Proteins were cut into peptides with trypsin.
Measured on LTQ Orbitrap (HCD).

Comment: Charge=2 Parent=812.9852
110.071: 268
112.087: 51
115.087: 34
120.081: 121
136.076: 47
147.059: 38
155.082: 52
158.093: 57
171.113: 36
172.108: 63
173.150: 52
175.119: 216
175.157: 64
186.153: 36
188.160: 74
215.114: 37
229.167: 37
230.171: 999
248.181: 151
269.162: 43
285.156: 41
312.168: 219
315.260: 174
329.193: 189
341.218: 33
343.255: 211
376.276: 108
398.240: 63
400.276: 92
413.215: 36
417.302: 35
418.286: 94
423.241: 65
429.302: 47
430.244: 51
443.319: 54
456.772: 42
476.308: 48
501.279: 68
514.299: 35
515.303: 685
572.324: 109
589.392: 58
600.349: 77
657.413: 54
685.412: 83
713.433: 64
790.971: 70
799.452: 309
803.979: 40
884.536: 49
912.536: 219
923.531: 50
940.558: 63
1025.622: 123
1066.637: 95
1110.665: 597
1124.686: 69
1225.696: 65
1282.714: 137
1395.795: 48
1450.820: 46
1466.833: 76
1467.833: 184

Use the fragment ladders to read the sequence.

Neutral precursor mass: 1623.956 Da, from m/z 812.9852 at charge 2+.

y series, reading in from the C-terminus, initial value water plus a proton (19.018):
y1 175.119: +156.101 = R
y3 329.193: +154.074 = a gap that fits G + P (order open)
y4 430.244: +101.051 = T
y5 501.279: +71.035 = A
y6 600.349: +99.070 = V
y7 713.433: +113.084 = L/I
y9 940.558: +227.125 = a gap that fits A + R, or L/I + N, or Q + V (order open)
y11 1110.665: +170.107 = a gap that fits A + V, or G + L/I (order open)
y12 1225.696: +115.031 = maybe D
y13 1282.714: +57.018 = G
The gap from the last y ion to the whole peptide (MH+) is 342.25, which corresponds to L/I with the terminal +229.16

b ions read from the N-terminal end; the starting point is a proton (1.007):
b1 343.255: +342.248 = L/I with the terminal +229.16
b2 400.276: +57.021 = G
b3 515.303: +115.027 = maybe D
b4 572.324: +57.021 = G
b5 685.412: +113.088 = L/I
b6 799.452: +114.040 = N
b7 912.536: +113.084 = L/I
b8 1025.622: +113.086 = L/I
b9 1124.686: +99.064 = V

Together the steps give [+229.1629]-LG(115.027 Da)GLNLLVAT(154.074 Da)R, with each open stretch written as its mass. Any L could be I.

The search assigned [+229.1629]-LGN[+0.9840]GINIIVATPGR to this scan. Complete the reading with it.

The gap of 115.027 is N[+0.9840], calculated 115.027.
The gap of 154.074 is PG, calculated 154.074.
The peptide's calculated mass is 1623.951 Da.

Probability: 0.99
Matched peaks: 230.171 intact tag, 515.303 b3, 1110.665 y11, 799.452 b6, 312.168 y3-NH3, 912.536 b7, 175.119 y1, 343.255 b1, 329.193 y3, 315.260 a1, 1282.714 y13, 1025.622 b8, 572.324 b4, 400.276 b2, 685.412 b5, 600.349 y6, 1124.686 b9, 501.279 y5, 1225.696 y12, 713.433 y7, 940.558 y9, 398.240 internal-GINI, 158.093 y1-NH3, 657.413 a5, 155.082 internal-PG, 430.244 y4, 112.087 Imm-R-NH3, 923.531 y9-NH3, 884.536 a7, 285.156 internal-GIN, 803.979 prec-H2O^2, 215.114 y2-NH3, 171.113 internal-GI, 413.215 y4-NH3, 341.218 internal-INI